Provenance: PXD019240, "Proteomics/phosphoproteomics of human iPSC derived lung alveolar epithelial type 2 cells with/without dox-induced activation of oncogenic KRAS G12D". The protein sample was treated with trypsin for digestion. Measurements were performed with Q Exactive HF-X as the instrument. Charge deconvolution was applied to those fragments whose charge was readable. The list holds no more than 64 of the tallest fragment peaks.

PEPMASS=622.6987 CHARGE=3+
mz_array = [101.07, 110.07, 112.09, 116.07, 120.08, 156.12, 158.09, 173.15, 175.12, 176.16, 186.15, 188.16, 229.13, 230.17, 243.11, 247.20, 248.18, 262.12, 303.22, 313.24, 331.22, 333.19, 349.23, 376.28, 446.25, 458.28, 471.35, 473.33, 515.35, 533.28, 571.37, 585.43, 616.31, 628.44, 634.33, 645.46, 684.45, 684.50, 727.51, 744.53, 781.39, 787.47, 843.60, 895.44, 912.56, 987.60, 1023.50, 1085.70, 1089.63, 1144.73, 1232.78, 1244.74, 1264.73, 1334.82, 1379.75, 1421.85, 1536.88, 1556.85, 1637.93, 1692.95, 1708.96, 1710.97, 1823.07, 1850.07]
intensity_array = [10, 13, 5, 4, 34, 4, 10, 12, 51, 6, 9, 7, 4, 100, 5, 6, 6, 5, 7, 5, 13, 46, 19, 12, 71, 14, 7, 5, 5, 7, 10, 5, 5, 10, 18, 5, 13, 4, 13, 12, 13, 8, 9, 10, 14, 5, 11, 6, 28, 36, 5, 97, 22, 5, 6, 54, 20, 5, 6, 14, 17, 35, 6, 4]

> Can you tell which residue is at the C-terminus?
Arginine [R].

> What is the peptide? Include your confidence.
(tmt)-TN(deam)STFNQVVLK(tmt)R
Estimated probability: 0.99
Close rivals: n/a

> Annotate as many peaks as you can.
- imm Q, 101.07
- imm R-NH3, 112.09
- imm F, 120.08
- y1-NH3, 158.09
- y1, 175.12
- cleaved tag, 230.17
- a1, 303.22
- b1, 331.22
- b2, 446.25
- y2-NH3, 515.35
- b3, 533.28
- b4-H2O, 616.31
- y3-NH3, 628.44
- b4, 634.33
- y3, 645.46
- y4-NH3, 727.51
- y4, 744.53
- b5, 781.39
- y5, 843.60
- b6, 895.44
- b7, 1023.50
- y7, 1085.70
- y8, 1232.78

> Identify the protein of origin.
Large ribosomal subunit protein eL18 (RPL18, Q07020), residues 39 to 50.

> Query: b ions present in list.
b1, b2, b3, b4, b5, b6 and b7.

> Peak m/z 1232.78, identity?
The peak at m/z 1232.78 is y8: the last 8 residues (FNQVVLKR), charge 1+.